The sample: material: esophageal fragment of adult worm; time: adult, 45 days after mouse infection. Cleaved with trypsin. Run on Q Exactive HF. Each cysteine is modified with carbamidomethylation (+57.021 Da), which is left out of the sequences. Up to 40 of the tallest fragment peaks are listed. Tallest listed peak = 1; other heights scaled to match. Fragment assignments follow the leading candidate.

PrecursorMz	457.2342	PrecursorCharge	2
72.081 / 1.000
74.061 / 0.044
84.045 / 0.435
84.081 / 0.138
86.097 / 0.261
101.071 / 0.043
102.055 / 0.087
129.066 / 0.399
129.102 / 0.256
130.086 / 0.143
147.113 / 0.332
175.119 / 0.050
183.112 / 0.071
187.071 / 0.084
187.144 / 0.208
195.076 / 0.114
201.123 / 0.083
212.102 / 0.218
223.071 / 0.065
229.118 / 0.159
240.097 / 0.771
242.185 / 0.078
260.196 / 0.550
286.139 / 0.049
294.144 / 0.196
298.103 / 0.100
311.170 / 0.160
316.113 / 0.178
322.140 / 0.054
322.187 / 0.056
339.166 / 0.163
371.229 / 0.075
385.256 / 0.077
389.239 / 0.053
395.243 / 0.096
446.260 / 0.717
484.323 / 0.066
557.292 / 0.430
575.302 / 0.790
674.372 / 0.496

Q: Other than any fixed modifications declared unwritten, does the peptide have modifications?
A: Yes, cyclisation to pyroglutamate on the N-terminus.

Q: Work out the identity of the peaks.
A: y1 at 147.11; y2 at 260.20; y3 at 389.24; y4 at 446.26; y5 at 575.30; y6 at 674.37; b2 at 240.10; b3 at 339.17; y1-18 at 129.10; y1-17 at 130.09; y2-18 at 242.19; y3-18 at 371.23; y5-18 at 557.29; b2-17 at 223.07; b3-17 at 322.14; a1 at 84.05; a2 at 212.10; a3 at 311.17; int EG at 187.07; int VE-28 at 201.12; int VE at 229.12; int VEG at 286.14; int EGE-18 at 298.10; int EGE at 316.11; immonium V at 72.08; immonium K-17 at 84.08; immonium L/I at 86.10; immonium Q at 101.07; immonium E at 102.06

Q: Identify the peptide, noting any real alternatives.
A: [-17.0265]-QQVEGELK 99%

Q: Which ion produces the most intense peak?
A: That peak, m/z 72.081, is immonium V: the immonium ion of valine.

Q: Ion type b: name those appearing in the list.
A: b2 and b3.

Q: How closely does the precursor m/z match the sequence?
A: A theoretical m/z of 457.2349 puts the error at -1.5 ppm.